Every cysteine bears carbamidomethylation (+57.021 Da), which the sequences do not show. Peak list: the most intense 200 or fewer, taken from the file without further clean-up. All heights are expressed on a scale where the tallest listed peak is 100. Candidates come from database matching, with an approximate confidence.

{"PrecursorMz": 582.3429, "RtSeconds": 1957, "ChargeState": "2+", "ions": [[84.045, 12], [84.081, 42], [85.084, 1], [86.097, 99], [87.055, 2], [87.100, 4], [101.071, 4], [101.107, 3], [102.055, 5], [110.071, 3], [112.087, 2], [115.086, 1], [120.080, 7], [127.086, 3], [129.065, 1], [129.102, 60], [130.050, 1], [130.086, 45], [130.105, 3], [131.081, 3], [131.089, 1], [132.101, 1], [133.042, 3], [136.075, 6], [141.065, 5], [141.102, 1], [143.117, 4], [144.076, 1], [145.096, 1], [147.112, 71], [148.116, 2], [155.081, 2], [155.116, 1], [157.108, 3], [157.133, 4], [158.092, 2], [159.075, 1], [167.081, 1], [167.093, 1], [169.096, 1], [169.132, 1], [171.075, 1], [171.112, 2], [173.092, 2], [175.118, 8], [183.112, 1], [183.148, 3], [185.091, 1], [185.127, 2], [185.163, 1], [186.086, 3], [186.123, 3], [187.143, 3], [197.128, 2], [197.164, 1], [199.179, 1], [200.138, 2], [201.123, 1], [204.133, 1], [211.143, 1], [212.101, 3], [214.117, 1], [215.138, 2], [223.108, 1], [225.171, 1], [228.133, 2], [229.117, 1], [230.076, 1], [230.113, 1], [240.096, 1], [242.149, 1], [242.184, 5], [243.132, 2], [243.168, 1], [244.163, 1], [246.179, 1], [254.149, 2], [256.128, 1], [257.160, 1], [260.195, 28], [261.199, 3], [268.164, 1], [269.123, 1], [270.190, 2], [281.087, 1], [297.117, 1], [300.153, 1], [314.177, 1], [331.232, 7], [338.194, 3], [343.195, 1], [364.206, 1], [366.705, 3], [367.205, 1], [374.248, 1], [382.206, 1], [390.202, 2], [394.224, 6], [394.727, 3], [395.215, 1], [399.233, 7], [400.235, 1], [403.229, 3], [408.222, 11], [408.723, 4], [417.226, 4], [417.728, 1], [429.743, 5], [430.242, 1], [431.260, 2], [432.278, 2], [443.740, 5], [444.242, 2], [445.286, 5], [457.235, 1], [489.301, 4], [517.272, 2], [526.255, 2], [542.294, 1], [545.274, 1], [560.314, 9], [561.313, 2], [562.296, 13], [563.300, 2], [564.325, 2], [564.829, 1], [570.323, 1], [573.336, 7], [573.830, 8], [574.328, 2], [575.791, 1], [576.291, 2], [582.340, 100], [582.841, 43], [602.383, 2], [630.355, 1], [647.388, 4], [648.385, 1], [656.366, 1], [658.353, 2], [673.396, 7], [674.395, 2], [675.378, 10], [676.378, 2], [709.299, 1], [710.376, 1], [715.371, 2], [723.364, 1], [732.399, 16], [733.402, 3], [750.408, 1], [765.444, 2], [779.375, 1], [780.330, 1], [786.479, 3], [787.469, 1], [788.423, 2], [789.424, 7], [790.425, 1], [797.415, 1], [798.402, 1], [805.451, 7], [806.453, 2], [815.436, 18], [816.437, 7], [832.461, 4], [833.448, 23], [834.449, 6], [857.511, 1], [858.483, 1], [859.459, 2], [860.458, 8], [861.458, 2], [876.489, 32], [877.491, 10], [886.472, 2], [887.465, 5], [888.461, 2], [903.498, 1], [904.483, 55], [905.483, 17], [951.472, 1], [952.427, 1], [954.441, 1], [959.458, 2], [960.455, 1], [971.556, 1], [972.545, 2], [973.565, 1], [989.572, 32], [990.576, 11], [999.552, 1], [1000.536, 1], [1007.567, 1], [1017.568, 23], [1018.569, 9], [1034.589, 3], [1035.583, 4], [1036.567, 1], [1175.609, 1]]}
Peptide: RLEYLGTALK - 99%
Modifications: none
Formula: C53H90N14O15
Calculated monoisotopic mass: 1162.6710 Da
Mass error: +0.2 ppm
Backbone bonds with an ion: 9 of 9
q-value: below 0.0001
Species: Phaeodactylum tricornutum
Assignments: y_1 147.112 | y_2 260.195 | y_3 331.232 | y_4 432.278 | y_5 489.301 | y_6 602.383 | y_7 765.444 | y_9 1007.567 | b_2 270.190 | b_3 399.233 | b_4 562.296 | b_5 675.378 | b_5++ 338.194 | b_6 732.399 | b_6++ 366.705 | b_7 833.448 | b_7++ 417.226 | b_8 904.483 | b_9 1017.568 | y_1-H2O 129.102 | y_1-NH3 130.086 | y_2-H2O 242.184 | y_2-NH3 243.168 | b_3-NH3 382.206 | b_4-NH3 545.274 | b_5-NH3 658.353 | b_6-NH3 715.371 | b_7-H2O 815.436 | b_7-H2O++ 408.222 | b_8-H2O 886.472 | b_8-NH3 887.465 | b_8-H2O++ 443.740 | b_9-H2O 999.552 | b_9-NH3 1000.536 | a_5 647.388 | a_7 805.451 | a_8 876.489 | a_9 989.572 | prec-H2O++ 573.336 | prec-NH3++ 573.830 | prec++ 582.340 | int. GT-CO 131.081 | int. GT-H2O 141.065 | int. LG-CO 143.117 | int. TA-CO 145.096 | int. TA-H2O 155.081 | int. AL-CO 157.133 | int. GT 159.075 | int. LG 171.112 | int. TA 173.092 | int. AL 185.127 | int. GTA-H2O 212.101 | int. LE-CO 215.138 | int. GTA 230.113 | int. LE 243.132 | int. LGTA 343.195 | immonium E-H2O 84.045 | immonium K-NH3 84.081 | immonium L/I 86.097 | immonium K 101.107 | immonium E 102.055 | immonium R-NH3 112.087 | immonium Y 136.075 | immonium K-NH3 13C 85.084 | immonium L/I 13C 87.100 | y_1-H2O 13C 130.105 | y_1-NH3 13C 131.089 | y_1 13C 148.116 | y_2 13C 261.199 | b_6++ 13C 367.205 | b_3 13C 400.235 | b_7-H2O++ 13C 408.723 | b_7++ 13C 417.728 | b_8-H2O++ 13C 444.242 | b_4 13C 563.300 | prec-NH3++ 13C 574.328 | prec++ 13C 582.841 | b_5 13C 676.378 | b_6 13C 733.402 | a_7 13C 806.453 | b_7-H2O 13C 816.437 | b_7 13C 834.449 | a_8 13C 877.491 | b_8-NH3 13C 888.461 | b_8 13C 905.483 | a_9 13C 990.576 | b_9 13C 1018.569

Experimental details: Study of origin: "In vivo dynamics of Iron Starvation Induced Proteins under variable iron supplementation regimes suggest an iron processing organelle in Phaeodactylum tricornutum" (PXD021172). Sample: Phaeodactylum tricornutum. The enzyme used for digestion was trypsin. Instrument: Q Exactive Plus.